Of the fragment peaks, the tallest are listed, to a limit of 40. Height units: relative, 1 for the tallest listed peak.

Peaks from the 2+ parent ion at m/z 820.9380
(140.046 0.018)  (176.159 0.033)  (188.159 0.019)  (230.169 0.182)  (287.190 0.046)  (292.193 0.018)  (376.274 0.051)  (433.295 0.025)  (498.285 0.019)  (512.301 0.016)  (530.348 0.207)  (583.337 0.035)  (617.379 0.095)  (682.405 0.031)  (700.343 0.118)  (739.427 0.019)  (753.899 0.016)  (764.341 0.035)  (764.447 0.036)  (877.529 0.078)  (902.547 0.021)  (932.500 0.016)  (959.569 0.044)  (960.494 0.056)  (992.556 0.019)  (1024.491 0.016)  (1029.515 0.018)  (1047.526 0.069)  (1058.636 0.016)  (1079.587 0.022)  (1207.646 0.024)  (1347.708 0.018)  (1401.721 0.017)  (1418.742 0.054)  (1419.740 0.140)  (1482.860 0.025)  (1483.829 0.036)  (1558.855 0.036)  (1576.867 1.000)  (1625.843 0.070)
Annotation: 376.27 -> y1 | 433.30 -> y2 | 530.35 -> y3 | 617.38 -> y4 | 764.45 -> y5 | 877.53 -> y6 | 992.56 -> y7 | 1079.59 -> y8 | 1207.65 -> y10 | 287.19 -> b1 | 764.34 -> b6 | 1024.49 -> b8 | 498.29 -> b4-CH4SO | 700.34 -> b6-CH4SO | 960.49 -> b8-CH4SO | 1047.53 -> b9-CH4SO | 230.17 -> tag ion
Candidates: {"[+229.1629]-GM[+15.9949]GASDLFSPGK[+229.1629]": 0.99}
Modifications: a TMT 6/10/11-plex tag on the N-terminus, oxidation on M2 and a TMT 6/10/11-plex tag on K12
Formula: C66[13C]8H119N15[15N]2O22S
Calculated mass: 1639.8645 Da
Precursor error: -1.9 ppm
Matched intensity: 39%
Organism: Nematostella vectensis

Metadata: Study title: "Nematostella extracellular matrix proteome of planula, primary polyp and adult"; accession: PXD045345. The biological source of the sample is Nematostella vectensis. Sample conditions: material: decellularized mesoglea (extracellular matrix). Enzyme used for proteolysis: trypsin. The peptides were measured on Q Exactive.